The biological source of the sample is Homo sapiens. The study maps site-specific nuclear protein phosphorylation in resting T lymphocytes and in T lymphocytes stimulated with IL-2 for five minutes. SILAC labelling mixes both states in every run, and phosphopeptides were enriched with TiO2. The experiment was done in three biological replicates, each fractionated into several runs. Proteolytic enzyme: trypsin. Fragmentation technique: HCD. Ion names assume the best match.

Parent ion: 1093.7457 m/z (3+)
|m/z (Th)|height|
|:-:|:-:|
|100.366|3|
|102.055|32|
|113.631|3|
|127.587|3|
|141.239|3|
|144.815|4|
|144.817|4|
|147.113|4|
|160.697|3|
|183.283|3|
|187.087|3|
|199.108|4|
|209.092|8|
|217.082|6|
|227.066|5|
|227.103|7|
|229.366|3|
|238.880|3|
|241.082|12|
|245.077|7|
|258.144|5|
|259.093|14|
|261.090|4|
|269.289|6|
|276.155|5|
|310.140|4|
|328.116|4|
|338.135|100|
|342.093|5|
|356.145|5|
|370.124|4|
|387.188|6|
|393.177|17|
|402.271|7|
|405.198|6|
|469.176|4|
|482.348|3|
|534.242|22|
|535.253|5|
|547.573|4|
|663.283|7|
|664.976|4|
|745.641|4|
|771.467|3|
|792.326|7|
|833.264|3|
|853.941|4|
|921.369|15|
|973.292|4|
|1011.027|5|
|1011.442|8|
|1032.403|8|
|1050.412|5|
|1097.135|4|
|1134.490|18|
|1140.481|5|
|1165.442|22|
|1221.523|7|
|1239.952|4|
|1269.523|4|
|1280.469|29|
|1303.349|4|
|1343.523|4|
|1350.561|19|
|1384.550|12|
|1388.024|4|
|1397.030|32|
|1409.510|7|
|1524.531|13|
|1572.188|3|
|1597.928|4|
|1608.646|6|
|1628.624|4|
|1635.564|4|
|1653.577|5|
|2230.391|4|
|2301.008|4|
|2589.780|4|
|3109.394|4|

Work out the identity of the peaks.
147.11  y1
276.16  y2
405.20  y3
534.24  y4
663.28  y5
792.33  y6
921.37  y7
1050.41  y8
1165.44  y9
1280.47  y10
1409.51  y11
1524.53  y12
1653.58  y13
1397.03  y23++
227.10  b2
356.15  b3
258.14  y2-H2O
387.19  y3-H2O
1032.40  y8-H2O
1635.56  y13-H2O
1388.02  y23-H2O++
209.09  b2-H2O
338.14  b3-H2O
469.18  b4-H2O
1134.49  b10-H2O
1221.52  b11-H2O
1350.56  b12-H2O
1608.65  b14-H2O
102.06  a1
199.11  a2
217.08  int. ES
227.07  int. ED-H2O
241.08  int. EE-H2O
245.08  int. ED
259.09  int. EE
261.09  int. EM

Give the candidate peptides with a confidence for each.
EPEMPGPREESEEEEDEDDEEEEEEEK, secure, 99%

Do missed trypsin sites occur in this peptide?
1 missed: after R8.

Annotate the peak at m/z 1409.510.
The signal at m/z 1409.510 corresponds to y11, namely the last 11 residues (EDDEEEEEEEK), charge 1+.